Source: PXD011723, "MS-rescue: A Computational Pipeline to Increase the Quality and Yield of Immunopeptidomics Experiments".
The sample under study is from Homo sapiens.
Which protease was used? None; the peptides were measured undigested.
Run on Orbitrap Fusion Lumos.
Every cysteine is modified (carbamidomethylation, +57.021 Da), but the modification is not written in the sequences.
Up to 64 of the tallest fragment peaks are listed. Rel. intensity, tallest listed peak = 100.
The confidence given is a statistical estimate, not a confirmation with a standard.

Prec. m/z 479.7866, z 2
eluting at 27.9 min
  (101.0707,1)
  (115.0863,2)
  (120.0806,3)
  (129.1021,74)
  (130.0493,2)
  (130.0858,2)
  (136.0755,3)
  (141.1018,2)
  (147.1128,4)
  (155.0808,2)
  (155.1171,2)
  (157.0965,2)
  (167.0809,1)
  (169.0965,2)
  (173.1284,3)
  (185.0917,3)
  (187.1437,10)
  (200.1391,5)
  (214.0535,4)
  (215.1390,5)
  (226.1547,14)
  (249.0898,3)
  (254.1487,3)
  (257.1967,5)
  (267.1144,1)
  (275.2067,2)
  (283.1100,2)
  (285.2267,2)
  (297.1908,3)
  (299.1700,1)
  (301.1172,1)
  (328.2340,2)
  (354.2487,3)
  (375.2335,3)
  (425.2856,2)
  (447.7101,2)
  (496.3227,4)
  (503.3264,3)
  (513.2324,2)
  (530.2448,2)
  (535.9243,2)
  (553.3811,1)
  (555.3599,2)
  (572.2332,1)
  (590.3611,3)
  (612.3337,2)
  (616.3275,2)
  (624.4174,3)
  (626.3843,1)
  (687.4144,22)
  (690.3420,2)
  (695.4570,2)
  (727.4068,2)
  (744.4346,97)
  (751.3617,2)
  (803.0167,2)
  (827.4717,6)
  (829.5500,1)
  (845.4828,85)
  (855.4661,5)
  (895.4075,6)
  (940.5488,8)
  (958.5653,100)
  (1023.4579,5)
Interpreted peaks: y3 +LSR at 375.2335, y4 +K at 503.3264, y5 +S at 590.3611, y6 +P at 687.4144, y7 +G at 744.4346, y8 +T at 845.4828, b2 +IT at 215.1390, y7-NH3 at 727.4068, y8-H2O at 827.4717, b3-H2O at 254.1487, a2 at 187.1437, parent at 958.5653, internal GP at 155.0808, internal PS-CO at 157.0965, internal PS-H2O at 167.0809, internal PS at 185.0917
Best hit: ITGPSKLSR 99%
Mods: none | Calculated mass: 957.5607 Da | Precursor mass error: -2.2 ppm | Matched intensity: 62% | Bonds covered: 6 of 8 | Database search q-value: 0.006 | Taxon: Homo sapiens | Neutral mass: 957.559 Da